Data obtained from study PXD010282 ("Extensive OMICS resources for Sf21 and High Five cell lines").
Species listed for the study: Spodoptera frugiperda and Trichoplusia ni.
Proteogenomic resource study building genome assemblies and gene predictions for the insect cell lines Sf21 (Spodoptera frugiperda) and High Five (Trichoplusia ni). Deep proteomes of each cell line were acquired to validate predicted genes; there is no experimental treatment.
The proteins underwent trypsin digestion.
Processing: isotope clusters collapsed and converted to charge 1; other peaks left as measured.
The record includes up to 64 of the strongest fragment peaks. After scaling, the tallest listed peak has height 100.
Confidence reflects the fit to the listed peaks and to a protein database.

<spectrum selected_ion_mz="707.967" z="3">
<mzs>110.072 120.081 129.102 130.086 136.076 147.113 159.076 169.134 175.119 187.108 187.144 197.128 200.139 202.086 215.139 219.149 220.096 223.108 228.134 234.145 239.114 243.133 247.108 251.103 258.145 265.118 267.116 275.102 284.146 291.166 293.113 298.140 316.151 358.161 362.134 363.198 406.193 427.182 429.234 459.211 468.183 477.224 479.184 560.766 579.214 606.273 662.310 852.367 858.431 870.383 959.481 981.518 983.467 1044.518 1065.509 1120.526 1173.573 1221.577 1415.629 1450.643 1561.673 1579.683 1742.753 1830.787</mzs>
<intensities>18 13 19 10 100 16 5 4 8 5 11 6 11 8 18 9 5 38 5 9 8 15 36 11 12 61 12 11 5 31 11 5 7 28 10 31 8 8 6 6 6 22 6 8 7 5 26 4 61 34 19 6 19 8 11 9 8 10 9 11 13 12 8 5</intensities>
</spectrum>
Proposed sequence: EYSYENDTHIYTEADGSK
Probability: 99%
Modifications: none | Explained intensity: 53% | Order not fixed by the main ion series: E1-Y2, N6-D7, Y11-T12, E13-A14
Marked peaks:
- 110.072: Imm-H
- 129.102: y1-H2O
- 130.086: y1-NH3
- 136.076: Imm-Y
- 147.113: y1
- 223.108: YS-CO internal
- 234.145: y2
- 239.114: TH internal
- 251.103: YS internal
- 265.118: a2
- 275.102: b2-H2O
- 291.166: y3
- 293.113: b2
- 362.134: b3-H2O
- 406.193: y4
- 427.182: y8-NH3(2+)
- 468.183: NDTH internal
- 560.766: y10(2+)
- 606.273: y6
- 852.367: y8-H2O
- 870.383: y8
- 983.467: y9
- 1120.526: y10
- 1221.577: y11
- 1450.643: y13
- 1561.673: y14-H2O
- 1579.683: y14
- 1742.753: y15